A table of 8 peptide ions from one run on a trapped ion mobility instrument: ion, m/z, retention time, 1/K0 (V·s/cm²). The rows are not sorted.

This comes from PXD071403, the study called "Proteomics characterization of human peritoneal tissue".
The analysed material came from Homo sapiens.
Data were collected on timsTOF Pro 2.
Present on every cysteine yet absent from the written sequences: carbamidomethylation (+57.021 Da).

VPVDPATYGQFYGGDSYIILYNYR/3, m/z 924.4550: 36.9 min, 1/K0 1.091
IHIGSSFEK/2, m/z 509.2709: 12.8 min, 1/K0 0.800
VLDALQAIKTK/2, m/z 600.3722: 22.0 min, 1/K0 0.944
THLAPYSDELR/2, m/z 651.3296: 15.6 min, 1/K0 0.928
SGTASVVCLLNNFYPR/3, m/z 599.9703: 38.5 min, 1/K0 0.860
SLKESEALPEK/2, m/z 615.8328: 9.0 min, 1/K0 0.902
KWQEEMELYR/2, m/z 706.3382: 20.3 min, 1/K0 0.959
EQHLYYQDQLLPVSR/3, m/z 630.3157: 25.0 min, 1/K0 0.830